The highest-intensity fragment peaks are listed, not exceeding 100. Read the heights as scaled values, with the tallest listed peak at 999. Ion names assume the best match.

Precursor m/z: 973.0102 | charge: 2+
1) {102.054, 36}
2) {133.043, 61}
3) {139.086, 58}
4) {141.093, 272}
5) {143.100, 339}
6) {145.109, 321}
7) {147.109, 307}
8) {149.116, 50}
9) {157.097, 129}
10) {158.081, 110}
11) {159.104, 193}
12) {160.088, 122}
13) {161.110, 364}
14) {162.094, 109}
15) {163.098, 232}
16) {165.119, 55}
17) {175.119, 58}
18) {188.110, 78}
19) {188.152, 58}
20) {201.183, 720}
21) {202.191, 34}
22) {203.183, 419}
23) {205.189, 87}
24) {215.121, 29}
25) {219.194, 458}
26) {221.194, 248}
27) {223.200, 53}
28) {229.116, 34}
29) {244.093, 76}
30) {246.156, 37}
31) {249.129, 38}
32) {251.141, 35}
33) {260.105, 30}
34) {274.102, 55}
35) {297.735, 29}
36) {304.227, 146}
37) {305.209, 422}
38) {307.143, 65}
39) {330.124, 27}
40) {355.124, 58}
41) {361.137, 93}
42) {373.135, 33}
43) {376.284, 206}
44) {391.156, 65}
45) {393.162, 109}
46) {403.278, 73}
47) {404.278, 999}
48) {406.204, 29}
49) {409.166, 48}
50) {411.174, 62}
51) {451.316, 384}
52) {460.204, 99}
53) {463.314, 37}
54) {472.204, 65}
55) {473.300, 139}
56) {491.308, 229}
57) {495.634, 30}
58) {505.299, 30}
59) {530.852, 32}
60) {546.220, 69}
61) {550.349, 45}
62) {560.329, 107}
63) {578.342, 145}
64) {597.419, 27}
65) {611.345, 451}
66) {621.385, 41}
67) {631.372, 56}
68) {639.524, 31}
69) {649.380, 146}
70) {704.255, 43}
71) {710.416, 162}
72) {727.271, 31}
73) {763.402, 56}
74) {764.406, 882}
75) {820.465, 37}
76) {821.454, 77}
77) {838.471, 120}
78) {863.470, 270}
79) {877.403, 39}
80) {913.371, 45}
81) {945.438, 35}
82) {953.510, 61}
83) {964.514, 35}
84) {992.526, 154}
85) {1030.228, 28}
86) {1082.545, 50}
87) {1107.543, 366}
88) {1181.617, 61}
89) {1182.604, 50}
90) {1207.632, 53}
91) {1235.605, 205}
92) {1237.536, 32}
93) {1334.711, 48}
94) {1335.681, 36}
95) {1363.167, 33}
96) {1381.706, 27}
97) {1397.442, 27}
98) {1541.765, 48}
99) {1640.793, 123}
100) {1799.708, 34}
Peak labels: 102.054 Imm-E; 133.043 Imm-C(cam); 229.116 int. VE; 244.093 int. DQ; 260.105 int. VC(cam); 274.102 int. SAD; 305.209 whole tag; 355.124 int. EDQ-H2O; 361.137 int. SSAD; 373.135 int. EDQ; 376.284 a1; 404.278 b1; 451.316 y1; 463.314 a2; 472.204 int. VEDQ; 473.300 b2-H2O; 491.308 b2; 550.349 a3; 560.329 b3-H2O; 578.342 b3; 611.345 y2; 621.385 a4; 631.372 b4-H2O; 649.380 b4; 710.416 y3; 764.406 b5; 820.465 y4-H2O; 821.454 y4-NH3; 838.471 y4; 863.470 b6; 953.510 y5; 964.514 prec-NH3++; 992.526 b7; 1082.545 y6; 1107.543 b8; 1181.617 y7; 1235.605 b9; 1541.765 y11
Potential peptides:
- (itraq8)-VSSADVEDQVC(cam)K(itraq8) (99%)
PTMs: an iTRAQ 8-plex tag on the N-terminus, carbamidomethylation on C11 and an iTRAQ 8-plex tag on K12 | Elemental formula: C67[13C]14H137N21[15N]2O29S | Precursor error: -1.3 ppm | Intensity explained: 49% | Backbone bonds with an ion: 11 of 11 | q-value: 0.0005 | Order not fixed by the main ion series: none

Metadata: Species of origin: Phaeodactylum tricornutum. Recorded for this sample: material: cells. Enzyme: trypsin. The instrument in this experiment was LTQ Orbitrap Velos.